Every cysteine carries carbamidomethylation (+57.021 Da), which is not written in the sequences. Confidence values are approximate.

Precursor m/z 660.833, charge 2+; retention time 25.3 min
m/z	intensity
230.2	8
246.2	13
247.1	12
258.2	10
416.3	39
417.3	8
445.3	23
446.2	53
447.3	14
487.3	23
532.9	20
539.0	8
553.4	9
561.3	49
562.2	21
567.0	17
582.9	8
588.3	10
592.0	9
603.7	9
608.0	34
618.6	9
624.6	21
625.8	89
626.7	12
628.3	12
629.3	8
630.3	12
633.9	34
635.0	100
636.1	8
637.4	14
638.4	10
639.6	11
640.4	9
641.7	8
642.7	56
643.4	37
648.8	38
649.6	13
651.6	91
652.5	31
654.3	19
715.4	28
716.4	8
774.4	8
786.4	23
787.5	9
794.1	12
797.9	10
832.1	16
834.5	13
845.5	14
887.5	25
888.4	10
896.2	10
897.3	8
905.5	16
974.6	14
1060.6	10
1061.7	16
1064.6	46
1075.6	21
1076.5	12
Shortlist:
1. GMASSTADIAGIAR | secure
PTMs: none
Molecular formula: C53H93N17O20S
Theoretical neutral mass: 1319.6503 Da
Bonds covered: 9 of 13
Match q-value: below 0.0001
Precursor neutral mass: 1319.651 Da
Peaks accounted for: 246.2 -> y2, 416.3 -> y4, 487.3 -> y5, 715.4 -> y7, 786.4 -> y8, 887.5 -> y9, 974.6 -> y10, 1061.7 -> y11, 567.0 -> y12(2+), 834.5 -> b9, 905.5 -> b10, 1075.6 -> b12, 588.3 -> b7-H2O, 651.6 -> parent-H2O(2+), 417.3 -> y4 M+1, 716.4 -> y7 M+1, 787.5 -> y8 M+1, 888.4 -> y9 M+1, 1076.5 -> b12 M+1

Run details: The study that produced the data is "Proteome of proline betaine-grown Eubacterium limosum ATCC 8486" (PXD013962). Source species: Eubacterium limosum. Sample details: strain: ATCC 8486; material: cells; medium: defined medium with 50 mM proline betaine; treatment: growth substrate proline betaine. Proteolytic enzyme: trypsin. The experiment used Orbitrap Fusion as its mass spectrometer. Fragment m/z values are accurate only to about 0.5.